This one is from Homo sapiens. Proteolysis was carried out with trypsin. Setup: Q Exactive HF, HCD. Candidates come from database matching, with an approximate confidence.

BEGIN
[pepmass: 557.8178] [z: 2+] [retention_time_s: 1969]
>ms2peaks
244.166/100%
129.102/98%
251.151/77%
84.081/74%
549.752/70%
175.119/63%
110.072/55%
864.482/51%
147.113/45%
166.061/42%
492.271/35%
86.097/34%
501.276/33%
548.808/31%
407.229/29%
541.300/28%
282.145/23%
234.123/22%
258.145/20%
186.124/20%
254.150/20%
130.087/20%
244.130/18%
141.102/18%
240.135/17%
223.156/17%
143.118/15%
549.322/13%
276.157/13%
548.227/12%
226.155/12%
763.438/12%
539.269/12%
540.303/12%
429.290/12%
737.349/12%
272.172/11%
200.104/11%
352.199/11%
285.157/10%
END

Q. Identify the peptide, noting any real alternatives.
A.
1) IHTVEKPYK - very high

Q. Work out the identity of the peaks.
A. 147.11: y1; 407.23: y3; 763.44: y6; 864.48: y7; 501.28: y8^2; 251.15: b2; 352.20: b3; 129.10: y1-H2O; 130.09: y1-NH3; 492.27: y8-H2O^2; 223.16: a2; 548.81: p-H2O^2; 84.08: imm(K-NH3); 86.10: imm(L/I); 110.07: imm(H)